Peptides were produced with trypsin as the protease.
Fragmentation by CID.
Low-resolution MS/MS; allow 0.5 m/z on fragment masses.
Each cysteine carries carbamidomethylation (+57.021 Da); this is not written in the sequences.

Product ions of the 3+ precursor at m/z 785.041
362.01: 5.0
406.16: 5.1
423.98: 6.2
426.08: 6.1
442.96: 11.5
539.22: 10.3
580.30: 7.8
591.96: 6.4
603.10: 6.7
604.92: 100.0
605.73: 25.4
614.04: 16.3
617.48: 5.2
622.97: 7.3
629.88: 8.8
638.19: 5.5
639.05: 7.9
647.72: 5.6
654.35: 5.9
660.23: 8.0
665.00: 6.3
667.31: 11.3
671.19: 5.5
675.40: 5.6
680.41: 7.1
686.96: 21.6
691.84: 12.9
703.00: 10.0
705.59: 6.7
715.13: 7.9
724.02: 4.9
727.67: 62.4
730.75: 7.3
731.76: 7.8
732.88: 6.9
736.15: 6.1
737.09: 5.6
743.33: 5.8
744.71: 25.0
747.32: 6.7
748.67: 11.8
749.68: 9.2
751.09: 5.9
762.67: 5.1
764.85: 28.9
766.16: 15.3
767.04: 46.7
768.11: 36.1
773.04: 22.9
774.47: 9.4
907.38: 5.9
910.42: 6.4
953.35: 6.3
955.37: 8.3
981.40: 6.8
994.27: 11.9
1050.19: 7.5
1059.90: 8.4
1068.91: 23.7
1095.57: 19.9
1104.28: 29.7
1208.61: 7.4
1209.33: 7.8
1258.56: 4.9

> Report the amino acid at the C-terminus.
The residue is lysine (K).

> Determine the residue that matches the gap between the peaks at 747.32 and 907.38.
The gap comes to 160.06. The residue that fits is cysteine (C) with carbamidomethylation, residue mass 160.03.

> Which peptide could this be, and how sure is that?
#1 VHTVTEVSQGGYTSCSGSNALAK, 0.99

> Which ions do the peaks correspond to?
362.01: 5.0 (?)
406.16: 5.1 (?)
423.98: 6.2 (?)
426.08: 6.1 (?)
442.96: 11.5 (?)
539.22: 10.3 (b11-H2O^2 or y11-H2O^2)
580.30: 7.8 (?)
591.96: 6.4 (?)
603.10: 6.7 (?)
604.92: 100.0 (?)
605.73: 25.4 (?)
614.04: 16.3 (?)
617.48: 5.2 (?)
622.97: 7.3 (?)
629.88: 8.8 (y12^2 or b12^2)
638.19: 5.5 (?)
639.05: 7.9 (?)
647.72: 5.6 (?)
654.35: 5.9 (?)
660.23: 8.0 (y7)
665.00: 6.3 (?)
667.31: 11.3 (b6)
671.19: 5.5 (?)
675.40: 5.6 (?)
680.41: 7.1 (b13^2)
686.96: 21.6 (y14^2)
691.84: 12.9 (?)
703.00: 10.0 (?)
705.59: 6.7 (?)
715.13: 7.9 (?)
724.02: 4.9 (b14^2)
727.67: 62.4 (?)
730.75: 7.3 (?)
731.76: 7.8 (?)
732.88: 6.9 (?)
736.15: 6.1 (?)
737.09: 5.6 (?)
743.33: 5.8 (?)
744.71: 25.0 (?)
747.32: 6.7 (y8)
748.67: 11.8 (?)
749.68: 9.2 (?)
751.09: 5.9 (y15^2)
762.67: 5.1 (?)
764.85: 28.9 (?)
766.16: 15.3 (b7)
767.04: 46.7 (?)
768.11: 36.1 (?)
773.04: 22.9 (?)
774.47: 9.4 (?)
907.38: 5.9 (y9)
910.42: 6.4 (?)
953.35: 6.3 (?)
955.37: 8.3 (?)
981.40: 6.8 (b9)
994.27: 11.9 (y10)
1050.19: 7.5 (?)
1059.90: 8.4 (b21-NH3^2 or b21-H2O^2)
1068.91: 23.7 (b21^2)
1095.57: 19.9 (y11 or b11)
1104.28: 29.7 (b22^2)
1208.61: 7.4 (?)
1209.33: 7.8 (?)
1258.56: 4.9 (?)

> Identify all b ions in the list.
b6, b7, b9, b13, b14, b21 and b22.